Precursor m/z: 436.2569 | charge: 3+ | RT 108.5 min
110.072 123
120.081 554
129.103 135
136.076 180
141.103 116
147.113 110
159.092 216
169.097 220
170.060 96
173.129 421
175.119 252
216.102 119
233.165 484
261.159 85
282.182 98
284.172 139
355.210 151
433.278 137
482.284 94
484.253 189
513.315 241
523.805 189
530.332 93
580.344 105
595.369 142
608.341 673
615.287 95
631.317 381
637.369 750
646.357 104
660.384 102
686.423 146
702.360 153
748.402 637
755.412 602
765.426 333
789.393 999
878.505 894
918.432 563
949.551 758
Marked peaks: 147.113 = y1, 433.278 = y3, 580.344 = y4, 637.369 = y5, 765.426 = y6, 878.505 = y7, 949.551 = y8, 523.805 = y9++, 261.159 = b2, 129.103 = y1-H2O, 748.402 = y6-NH3, 233.165 = a2, 141.103 = internal PA-CO, 169.097 = internal PA, 282.182 = internal IPA, 120.081 = F immonium
Peptide matches:
- FIPALQGFK[Carbamidomethyl]TK [moderate]
Observed mass: 1305.749 Da

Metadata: Organisms in this study: Homo sapiens and Toxoplasma gondii RH. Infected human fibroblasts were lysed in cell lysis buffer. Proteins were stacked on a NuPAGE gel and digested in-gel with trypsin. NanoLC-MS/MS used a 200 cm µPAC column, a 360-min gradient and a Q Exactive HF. Sample details: strain: RH AP2XII-1 mAID / AP2XI-2 mAID; material: infected human foreskin fibroblast cells; genotype: AP2XII-1 and AP2XI-2 conditional double knockdown (auxin-inducible degron); treatment: indole-3-acetic acid (AP2 depletion); time: 48 h; medium: DMEM with 10% fetal bovine serum. Protein digestion was performed with trypsin. For these measurements the instrument was Q Exactive HF.